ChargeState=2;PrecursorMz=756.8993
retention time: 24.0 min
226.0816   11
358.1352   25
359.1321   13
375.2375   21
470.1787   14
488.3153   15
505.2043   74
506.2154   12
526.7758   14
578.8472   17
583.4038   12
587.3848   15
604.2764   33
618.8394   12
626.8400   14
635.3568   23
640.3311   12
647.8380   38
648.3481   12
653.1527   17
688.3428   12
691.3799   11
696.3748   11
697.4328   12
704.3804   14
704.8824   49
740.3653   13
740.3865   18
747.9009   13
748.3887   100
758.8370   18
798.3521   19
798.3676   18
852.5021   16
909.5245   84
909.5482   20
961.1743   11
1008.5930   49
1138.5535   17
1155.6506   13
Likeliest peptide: NENFVGHQVLRIS 99%
Calculated monoisotopic mass: 1511.7845 Da
Error: -0.3 ppm
Share of listed intensity explained: 66%
From protein: Carboxypeptidase A1 (Cpa1, Q7TPZ8)
Observed mass: 1511.784 Da
Residues whose order the peaks leave open: N1-E2
Peak labels: precursor-NH3(2+) at 748.3887, y8 at 909.5245, b4 at 505.2043, y9 at 1008.5930, b11(2+) at 647.8380, b5 at 604.2764, b3 at 358.1352, y11(2+) at 635.3568, y3 at 375.2375, b7 at 798.3521, b10 at 1138.5535, y7 at 852.5021, y4 at 488.3153, y5 at 587.3848, b12(2+) at 704.3804, y11-NH3(2+) at 626.8400, y10 at 1155.6506, precursor-H2O(2+) at 747.9009, y6-H2O at 697.4328, b2-H2O at 226.0816

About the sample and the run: The sample originates from Mus musculus. Recorded for this sample: material: pancreas; extract: endogenous peptide extract. No protease was added before measurement. Measurements were performed with timsTOF HT as the instrument.